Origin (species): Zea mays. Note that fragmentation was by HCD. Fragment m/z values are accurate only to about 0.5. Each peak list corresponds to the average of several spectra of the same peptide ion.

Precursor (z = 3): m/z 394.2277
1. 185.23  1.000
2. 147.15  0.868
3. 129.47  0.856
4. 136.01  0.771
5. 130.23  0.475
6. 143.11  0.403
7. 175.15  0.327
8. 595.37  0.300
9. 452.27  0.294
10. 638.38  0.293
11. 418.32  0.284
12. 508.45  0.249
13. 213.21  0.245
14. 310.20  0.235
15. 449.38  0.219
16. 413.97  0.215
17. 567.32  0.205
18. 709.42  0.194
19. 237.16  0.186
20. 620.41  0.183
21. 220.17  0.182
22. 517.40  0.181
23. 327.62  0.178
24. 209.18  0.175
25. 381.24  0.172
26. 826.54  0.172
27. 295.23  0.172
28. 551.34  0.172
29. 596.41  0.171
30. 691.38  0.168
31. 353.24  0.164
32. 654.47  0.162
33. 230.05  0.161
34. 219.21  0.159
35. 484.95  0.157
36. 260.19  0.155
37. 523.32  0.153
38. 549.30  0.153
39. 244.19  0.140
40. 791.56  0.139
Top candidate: LVAAGDHVSALK 99%
Molecular formula: C52H89N15O16
Matched intensity: 37%
Bonds covered: 8 of 11
Order not shown by the fragments: L1-V2, G5-D6, S9-A10
Marked peaks:
- a2, 185.23
- y1, 147.15
- b10-H2O++, 452.27
- y4, 418.32
- b2, 213.21
- y9++, 449.38
- y8++, 413.97
- y5, 517.40
- y6++, 327.62
- y8, 826.54
- y6, 654.47
- y10++, 484.95
- y2, 260.19